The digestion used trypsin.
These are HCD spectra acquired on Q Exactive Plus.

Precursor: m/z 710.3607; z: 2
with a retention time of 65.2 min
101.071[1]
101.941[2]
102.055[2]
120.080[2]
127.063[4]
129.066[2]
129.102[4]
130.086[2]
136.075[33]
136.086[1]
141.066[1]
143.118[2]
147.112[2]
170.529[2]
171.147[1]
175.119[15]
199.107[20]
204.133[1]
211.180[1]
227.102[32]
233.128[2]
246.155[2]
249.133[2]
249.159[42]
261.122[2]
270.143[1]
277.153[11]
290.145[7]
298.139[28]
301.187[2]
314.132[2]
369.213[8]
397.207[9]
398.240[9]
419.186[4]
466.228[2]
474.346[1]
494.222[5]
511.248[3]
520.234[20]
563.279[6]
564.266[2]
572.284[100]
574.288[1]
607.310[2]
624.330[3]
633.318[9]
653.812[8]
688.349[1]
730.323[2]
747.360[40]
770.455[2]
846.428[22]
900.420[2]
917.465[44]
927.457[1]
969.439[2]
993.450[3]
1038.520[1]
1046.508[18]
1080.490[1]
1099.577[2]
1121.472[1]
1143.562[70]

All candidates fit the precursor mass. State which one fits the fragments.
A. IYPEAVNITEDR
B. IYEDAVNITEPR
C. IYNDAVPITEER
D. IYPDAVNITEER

Best fit: A
Matched b and y ions by option: 14 for A, 5 for B, 5 for C and 6 for D.

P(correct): 0.99
Peak assignments: 572.284 (y10++); 1143.562 (y10+); 917.465 (y8+); 249.159 (a2+); 747.360 (y6+); 136.075 (Imm-Y); 227.102 (internal-PE); 298.139 (internal-PEA); 846.428 (y7+); 199.107 (internal-PE-CO); 520.234 (y4+); 1046.508 (y9+); 175.119 (y1+); 277.153 (b2+); 398.240 (internal-AVNI); 633.318 (y5+); 397.207 (internal-PEAV); 653.812 (y11++); 290.145 (y2+); 563.279 (y10-H2O++); 419.186 (y3+); 511.248 (internal-PEAVN); 624.330 (internal-PEAVNI); 102.055 (Imm-E); 233.128 (internal-YP-CO); 261.122 (internal-YP); 574.288 (b5+)